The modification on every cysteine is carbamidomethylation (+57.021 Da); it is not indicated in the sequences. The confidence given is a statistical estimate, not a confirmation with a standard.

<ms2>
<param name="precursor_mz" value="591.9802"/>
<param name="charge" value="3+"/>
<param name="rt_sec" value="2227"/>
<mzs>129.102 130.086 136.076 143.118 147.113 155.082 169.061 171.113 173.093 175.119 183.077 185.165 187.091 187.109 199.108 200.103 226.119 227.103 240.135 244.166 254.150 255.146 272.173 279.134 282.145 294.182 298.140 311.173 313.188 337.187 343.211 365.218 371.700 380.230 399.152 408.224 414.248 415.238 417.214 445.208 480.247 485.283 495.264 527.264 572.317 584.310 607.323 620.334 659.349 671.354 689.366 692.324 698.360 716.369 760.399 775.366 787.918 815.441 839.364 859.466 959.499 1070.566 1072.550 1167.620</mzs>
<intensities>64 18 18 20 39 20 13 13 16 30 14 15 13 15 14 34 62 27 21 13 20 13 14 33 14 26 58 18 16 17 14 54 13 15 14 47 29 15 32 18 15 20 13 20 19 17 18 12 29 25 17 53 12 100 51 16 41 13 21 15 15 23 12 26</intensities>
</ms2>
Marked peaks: 175.119 [y1+]; 272.173 [y2+]; 343.211 [y3+]; 414.248 [y4+]; 485.283 [y5+]; 572.317 [y6+]; 659.349 [y7+]; 716.369 [y8+]; 815.441 [y9+]; 408.224 [y9++]; 1070.566 [y12+]; 1167.620 [y13+]; 584.310 [y13++]; 787.918 [y18++]; 200.103 [b2+]; 607.323 [b7+]; 959.499 [b11+]; 255.146 [y2-NH3+]; 698.360 [y8-H2O+]; 527.264 [y12-NH3++]; 183.077 [b2-NH3+]; 240.135 [PAA internal]; 282.145 [PPS internal]; 311.173 [PAAA internal]; 337.187 [PPAA internal]
Peptide: AQPPAAAPPSAVGSSAAAPR - 99%
Modified residues: none | Molecular formula: C76H124N24O25 | Calculated monoisotopic mass: 1772.9169 Da

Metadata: Sample from Homo sapiens. Note that fragmentation was by HCD.